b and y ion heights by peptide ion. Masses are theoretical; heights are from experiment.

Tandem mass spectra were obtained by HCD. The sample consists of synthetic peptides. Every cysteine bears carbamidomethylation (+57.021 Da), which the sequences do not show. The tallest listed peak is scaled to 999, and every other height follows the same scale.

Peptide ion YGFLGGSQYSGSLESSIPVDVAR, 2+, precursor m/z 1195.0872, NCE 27
175.119 40 y1+
221.092 30 b2+
246.156 60 y2+
345.224 90 y3+
368.160 120 b3+
460.251 80 y4+
481.245 30 b4+
538.266 20 b5+
595.287 20 b6+
656.373 999 y6+
682.320 20 b7+
769.457 60 y7+
810.378 60 b8+
856.489 60 y8+
943.521 160 y9+
954.969 30 y19++
973.441 70 b9+
1011.511 40 y20++
1060.473 40 b10+
1072.563 120 y10+
1185.647 70 y11+
1204.527 10 b12+
1272.679 60 y12+
1317.611 30 b13+
1329.701 130 y13+
1416.733 220 y14+
1446.654 40 b14+
1579.796 120 y15+
1620.718 20 b16+
1707.855 50 y16+
1733.802 50 b17+
1794.887 30 y17+
1851.908 40 y18+
1908.930 60 y19+

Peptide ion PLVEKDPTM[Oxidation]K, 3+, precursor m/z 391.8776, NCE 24
147.113 50 y1+
211.144 400 b2+
246.628 440 y4++
284.179 20 b5++
294.148 100 y2+
304.141 100 y5++
310.213 130 b3+
341.692 999 b6++
368.189 120 y6++
390.219 20 b7++
395.196 140 y3+
432.710 130 y7++
439.255 170 b4+
440.742 30 b8++
482.244 749 y8++
492.249 989 y4+
538.786 519 y9++
567.350 80 b5+
607.276 180 y5+
682.377 100 b6+
735.371 130 y6+
864.413 120 y7+

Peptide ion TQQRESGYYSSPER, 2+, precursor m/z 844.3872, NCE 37
175.119 999 y1+
230.114 380 b2+
358.172 70 b3+
401.214 390 y3+
488.246 240 y4+
514.273 140 b4+
575.278 280 y5+
643.316 130 b5+
665.805 80 y11++
729.834 140 y12++
730.348 100 b6+
738.342 320 y6+
787.369 70 b7+
793.863 90 y13++
901.405 150 y7+
950.433 310 b8+
958.427 400 y8+
1045.458 559 y9+
1113.496 170 b9+
1174.501 569 y10+
1200.528 140 b10+
1287.560 330 b11+
1513.655 120 b13+

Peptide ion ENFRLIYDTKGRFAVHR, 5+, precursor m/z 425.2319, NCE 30
175.119 330 y1+
206.127 10 y3++
244.093 20 b2+
312.178 70 y2+
324.195 60 y8+++
357.877 999 y9+++
396.220 190 y10+++
411.246 40 y3+
421.741 859 y7++
450.574 639 y11+++
482.283 30 y4+
485.788 430 y8++
488.269 60 y12+++
525.963 20 y13+++
536.312 659 y9++
547.262 10 b4+
593.826 689 y10++
627.020 10 y15+++
629.352 30 y5+
660.346 20 b5+
675.357 340 y11++
731.899 30 y12++
773.430 10 b6+

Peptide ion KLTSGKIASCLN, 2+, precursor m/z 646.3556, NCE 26
133.061 269 y1+
242.186 231 b2+
246.145 256 y2+
343.234 154 b3+
406.175 167 y3+
487.287 192 b5+
523.787 641 b10++
580.329 897 b11++
615.382 167 b6+
728.466 282 b7+
799.504 346 b8+
886.536 167 b9+
949.477 307 y9+
1050.525 999 y10+

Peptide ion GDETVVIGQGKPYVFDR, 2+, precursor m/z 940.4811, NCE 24
175.119 420 y1+
290.146 60 y2+
403.146 160 b4+
437.214 210 y3+
502.214 440 b5+
601.283 539 b6+
640.343 240 y11++
689.878 350 y12++
714.367 410 b7+
739.412 50 y13++
789.936 130 y14++
796.399 859 y6+
854.457 340 y15++
899.447 220 b9+
956.468 130 b10+
981.515 470 y8+
1084.563 80 b11+
1109.574 160 y9+
1166.595 999 y10+
1279.679 450 y11+
1378.748 370 y12+

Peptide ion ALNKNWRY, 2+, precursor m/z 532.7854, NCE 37
182.081 140 y1+
185.128 60 b2+
299.171 210 b3+
338.182 80 y2+
383.703 190 y5++
524.262 300 y3+
638.305 959 y4+
766.399 999 y5+

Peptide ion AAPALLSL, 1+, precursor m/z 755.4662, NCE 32
143.081 20 b2+
219.134 140 y2+
240.134 330 b3+
311.171 799 b4+
332.218 50 y3+
424.255 999 b5+
445.302 50 y4+
537.340 400 b6+
613.392 509 y6+
624.372 90 b7+